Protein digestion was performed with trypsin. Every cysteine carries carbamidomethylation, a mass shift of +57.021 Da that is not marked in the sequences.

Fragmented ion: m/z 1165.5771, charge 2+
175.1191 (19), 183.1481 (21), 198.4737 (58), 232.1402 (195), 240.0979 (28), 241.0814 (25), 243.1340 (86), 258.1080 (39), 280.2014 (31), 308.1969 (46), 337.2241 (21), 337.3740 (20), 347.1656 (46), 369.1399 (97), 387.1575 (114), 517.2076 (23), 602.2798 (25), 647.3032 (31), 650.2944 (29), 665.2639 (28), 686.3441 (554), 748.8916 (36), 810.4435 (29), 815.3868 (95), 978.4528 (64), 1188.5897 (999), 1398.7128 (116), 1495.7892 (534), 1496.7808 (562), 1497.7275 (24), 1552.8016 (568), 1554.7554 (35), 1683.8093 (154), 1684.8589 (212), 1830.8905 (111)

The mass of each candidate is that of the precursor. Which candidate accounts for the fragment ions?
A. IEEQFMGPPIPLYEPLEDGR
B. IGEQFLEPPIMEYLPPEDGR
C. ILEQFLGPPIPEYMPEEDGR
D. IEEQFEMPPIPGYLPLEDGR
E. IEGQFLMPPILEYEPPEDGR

Answer: A
Matched b and y ion counts: 13 for A, 3 for B, 3 for C, 8 for D and 4 for E.

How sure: 99%
Identified fragments: 175.1191: y(1); 232.1402: y(2); 240.0979: internal EQ-18; 243.1340: b(2); 258.1080: internal EQ; 308.1969: internal PPI; 347.1656: y(3); 647.3032: b(5); 686.3441: y(6); 815.3868: y(7); 978.4528: y(8); 1188.5897: y(10); 1398.7128: y(12); 1495.7892: y(13); 1496.7808: y(13) M+1; 1497.7275: b(13)-18; 1552.8016: y(14); 1830.8905: y(16)